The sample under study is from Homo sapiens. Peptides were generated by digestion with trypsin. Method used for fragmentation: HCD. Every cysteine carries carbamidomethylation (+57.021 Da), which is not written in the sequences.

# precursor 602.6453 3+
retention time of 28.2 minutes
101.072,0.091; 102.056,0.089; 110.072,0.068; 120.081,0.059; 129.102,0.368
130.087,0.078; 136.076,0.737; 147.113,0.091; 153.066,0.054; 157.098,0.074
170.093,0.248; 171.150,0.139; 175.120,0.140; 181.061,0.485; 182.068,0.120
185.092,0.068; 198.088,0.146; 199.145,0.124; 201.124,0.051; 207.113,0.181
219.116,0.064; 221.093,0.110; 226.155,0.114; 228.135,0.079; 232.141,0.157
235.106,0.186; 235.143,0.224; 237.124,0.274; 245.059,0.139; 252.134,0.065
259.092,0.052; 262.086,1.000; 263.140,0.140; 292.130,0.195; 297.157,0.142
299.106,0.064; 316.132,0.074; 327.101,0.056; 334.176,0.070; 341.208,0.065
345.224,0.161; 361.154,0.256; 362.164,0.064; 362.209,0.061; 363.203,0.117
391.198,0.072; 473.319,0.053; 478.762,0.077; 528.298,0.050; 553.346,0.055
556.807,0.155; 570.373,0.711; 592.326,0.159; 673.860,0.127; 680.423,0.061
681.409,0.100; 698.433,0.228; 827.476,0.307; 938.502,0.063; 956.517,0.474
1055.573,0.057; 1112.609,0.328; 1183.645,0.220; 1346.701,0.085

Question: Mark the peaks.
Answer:
175.120: y1 +R
232.141: y2 +G
345.224: y3 +L
473.319: y4 +K
570.373: y5 +P
698.433: y6 +Q
827.476: y7 +E
956.517: y8 +E
478.762: y8^2
528.298: y9^2 +V
1112.609: y10 +G
556.807: y10^2
1183.645: y11 +A
592.326: y11^2
1346.701: y12 +Y
673.860: y12^2
262.086: b2 +NM(ox)
361.154: b3 +V
553.346: y5-NH3
681.409: y6-NH3
341.208: y6-NH3^2
938.502: y8-H2O
198.088: b2-CH4SO
245.059: b2-NH3
297.157: b3-CH4SO
129.102: int GV-CO
157.098: int GV
171.150: int VV-CO
199.145: int VV
207.113: int YA-CO
226.155: int PK
228.135: int AGV
235.106: int YA
235.143: int VY-CO
259.092: int EE
263.140: int VY
292.130: int YAG
334.176: int VYA
362.209: int VVY
391.198: int VYAG
101.072: immonium Q
102.056: immonium E
136.076: immonium Y

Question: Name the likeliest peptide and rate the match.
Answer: NM(ox)VVYAGVEEQPKLGR
P(correct): 0.99

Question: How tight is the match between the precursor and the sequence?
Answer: By calculation the m/z is 602.6453, which means an error of -0.1 ppm.

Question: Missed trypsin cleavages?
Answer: The chain stayed uncut after K13, which makes 1.